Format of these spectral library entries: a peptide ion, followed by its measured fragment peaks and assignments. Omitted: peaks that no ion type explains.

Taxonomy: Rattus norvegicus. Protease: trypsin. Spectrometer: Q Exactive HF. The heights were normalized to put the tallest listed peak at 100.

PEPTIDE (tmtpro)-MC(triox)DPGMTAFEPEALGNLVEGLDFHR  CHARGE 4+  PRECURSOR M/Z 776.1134
<pre>
120.081, 36.52 imm. F
145.097, 3.34 int. TA-CO
173.092, 3.45 int. TA
175.119, 8.54 y(1)
199.108, 6.35 int. EP-CO
227.103, 13.89 int. EP
249.123, 3.56 int. FE-CO
277.118, 6.28 int. FE
285.156, 3.53 int. LGN
298.140, 21.67 int. PEA
305.214, 3.70 tag ion
312.178, 3.45 y(2)
411.224, 4.39 int. PEAL
436.255, 30.64 b(1)
459.246, 14.48 y(3)
574.275, 6.70 y(4)
582.289, 6.00 int. PEALGN
587.248, 7.66 b(2)
620.303, 29.00 y(11)-NH3++
702.276, 100.00 b(3)
744.379, 26.71 y(6)
799.328, 5.00 b(4)
855.409, 6.16 y(7)-H2O
856.349, 15.58 b(5)
873.421, 39.23 y(7)
1070.427, 21.95 b(7)-H2O
1085.575, 14.03 y(9)
1088.438, 4.05 b(7)
1141.465, 4.97 b(8)-H2O
1199.617, 10.76 y(10)
1256.639, 41.89 y(11)
1369.723, 15.34 y(12)
1440.760, 12.13 y(13)
1569.802, 4.17 y(14)
1649.833, 5.18 y(15)-NH3
1666.855, 35.52 y(15)
1942.969, 22.84 y(17)
</pre>
Est. probability: 90%

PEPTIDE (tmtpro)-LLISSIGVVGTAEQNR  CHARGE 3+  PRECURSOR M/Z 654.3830
<pre>
157.097, 3.28 int. GV
158.092, 2.47 y(1)-NH3
173.128, 4.18 int. IS-CO
175.119, 8.82 y(1)
183.113, 2.78 int. IS-H2O
201.123, 2.63 int. IS
258.145, 3.63 int. SIG
272.135, 2.98 y(2)-NH3
289.162, 2.99 y(2)
305.214, 6.83 tag ion
390.304, 3.63 a(1)
400.194, 2.77 y(3)-NH3
417.220, 9.04 y(3)
418.298, 20.08 b(1)
531.382, 53.08 b(2)
546.263, 12.08 y(4)
617.300, 15.20 y(5)
644.466, 40.09 b(3)
713.488, 26.71 b(4)-H2O
718.347, 19.43 y(6)
731.498, 20.20 b(4)
757.359, 12.79 y(7)-H2O
758.343, 5.15 y(7)-NH3
775.369, 100.00 y(7)
790.536, 3.64 a(5)
800.520, 58.40 b(5)-H2O
818.530, 50.00 b(5)
856.426, 7.74 y(8)-H2O
857.417, 3.20 y(8)-NH3
874.437, 53.66 y(8)
913.604, 13.49 b(6)-H2O
931.614, 7.50 b(6)
973.506, 9.73 y(9)
988.636, 59.13 b(7)
1012.513, 9.42 y(10)-H2O
1030.527, 40.09 y(10)
1087.705, 7.22 b(8)
</pre>
Est. probability: 99%

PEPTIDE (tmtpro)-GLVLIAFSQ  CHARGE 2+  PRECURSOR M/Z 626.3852
<pre>
120.081, 28.12 imm. F
147.076, 24.87 y(1)
191.118, 2.51 int. AF-CO
207.113, 1.72 int. FS-CO
216.098, 3.67 y(2)-H2O
217.082, 8.86 y(2)-NH3
219.113, 1.53 int. AF
227.175, 1.10 int. LI
234.108, 27.15 y(2)
235.107, 2.28 int. FS
305.214, 1.60 tag ion
306.145, 1.16 int. AFS
362.236, 3.59 b(1)
363.166, 2.48 y(3)-H2O
381.177, 1.77 y(3)
447.325, 2.92 a(2)
475.320, 15.38 b(2)
546.393, 3.15 a(3)
574.388, 51.51 b(3)
659.477, 3.51 a(4)
687.472, 100.00 b(4)
772.561, 2.92 a(5)
800.556, 27.78 b(5)
871.593, 24.87 b(6)
990.666, 1.18 a(7)
1018.661, 1.25 b(7)
</pre>
Est. probability: 99%

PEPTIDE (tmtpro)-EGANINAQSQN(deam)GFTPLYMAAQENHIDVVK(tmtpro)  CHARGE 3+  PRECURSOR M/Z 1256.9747
<pre>
110.071, 11.99 imm. H
183.149, 10.14 int. PL-CO
211.144, 15.00 int. PL
305.214, 19.96 tag ion
374.207, 12.90 int. PLY
434.257, 32.49 b(1)
451.320, 96.91 y(1)
491.278, 12.00 b(2)
550.388, 46.44 y(2)
562.315, 25.18 b(3)
576.285, 11.60 int. PLYMA
649.457, 40.26 y(3)
676.359, 80.65 b(4)
761.447, 17.08 a(5)
764.483, 100.00 y(4)
789.442, 96.44 b(5)
877.567, 55.31 y(5)
903.485, 77.15 b(6)
974.521, 80.51 b(7)
1014.627, 52.08 y(6)
1074.585, 10.01 a(8)
1085.554, 11.55 b(8)-NH3
1102.580, 82.39 b(8)
1128.670, 32.51 y(7)
1171.600, 12.01 b(9)-H2O
1189.613, 39.99 b(9)
1299.660, 19.00 b(10)-H2O
1317.672, 45.03 b(10)
1368.748, 31.43 y(9)-NH3
1385.768, 18.63 y(9)
1432.700, 61.06 b(11)
1456.809, 46.27 y(10)
1489.721, 14.36 b(12)
1527.848, 50.54 y(11)
1636.785, 22.82 b(13)
1658.886, 31.47 y(12)
1719.819, 14.89 b(14)-H2O
1737.838, 25.54 b(14)
1821.950, 34.74 y(13)
2015.062, 15.85 y(15)-NH3
2032.088, 86.22 y(15)
2133.129, 16.67 y(16)
2337.223, 35.48 y(18)
2452.249, 22.73 y(19)
</pre>
Est. probability: 98%